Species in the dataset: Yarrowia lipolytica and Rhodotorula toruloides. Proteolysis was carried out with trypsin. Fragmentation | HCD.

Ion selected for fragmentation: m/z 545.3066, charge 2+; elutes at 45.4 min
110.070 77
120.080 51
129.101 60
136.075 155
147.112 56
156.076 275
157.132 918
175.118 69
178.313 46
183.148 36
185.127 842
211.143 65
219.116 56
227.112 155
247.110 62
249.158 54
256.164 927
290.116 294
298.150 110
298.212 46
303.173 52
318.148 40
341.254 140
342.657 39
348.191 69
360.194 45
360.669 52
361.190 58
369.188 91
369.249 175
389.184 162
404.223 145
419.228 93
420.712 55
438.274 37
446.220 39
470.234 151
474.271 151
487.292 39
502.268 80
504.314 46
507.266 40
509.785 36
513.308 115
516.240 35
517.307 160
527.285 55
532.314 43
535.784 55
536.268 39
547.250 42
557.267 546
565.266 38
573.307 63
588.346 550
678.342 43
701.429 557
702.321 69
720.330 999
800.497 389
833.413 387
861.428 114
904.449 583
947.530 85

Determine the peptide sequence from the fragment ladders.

Precursor m/z = 545.3066, charge = 2+, neutral mass = 1088.599 Da.

y series (read from the C-terminus; start 19.018, water plus a proton):
y1 175.118: +156.100 = R
y2 303.173: +128.055 = Q
y3 404.223: +101.050 = T
y4 517.307: +113.084 = L/I
y5 588.346: +71.039 = A
y6 701.429: +113.083 = L/I
y7 800.497: +99.068 = V
y8 947.530: +147.033 = M(+15.99)
What remains between the final y ion and the whole peptide (MH+)? 142.08 = maybe A + A

The b series is read from the N-terminus and starts from a proton (1.007):
b 290.116: +289.109 = an open gap
b 389.184: +99.068 = V
b 502.268: +113.084 = L/I
b 573.307: +71.039 = A

Together the steps give [142.08 Da]M(ox)VLALTQR, with each open stretch written as its mass. L stands for leucine or isoleucine, which have the same mass.

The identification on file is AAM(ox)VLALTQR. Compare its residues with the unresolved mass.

142.08 = AA (calculated 142.074)
Whole peptide: calculated 1088.601 Da, measured 1088.599.

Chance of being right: 0.99
Explained peaks:
- y6, 701.429
- y5, 588.346
- y7, 800.497
- b3, 290.116
- b4, 389.184
- y4, 517.307
- y8^2, 474.271
- y3, 404.223
- parent-64^2, 513.308
- y8, 947.530
- b5, 502.268
- y1, 175.118
- b6, 573.307
- a4, 361.190
- y2, 303.173
- internal-LAL, 298.212
- internal-M(ox)VL, 360.194
- internal-AM(ox)V, 318.148
- y9^2, 509.785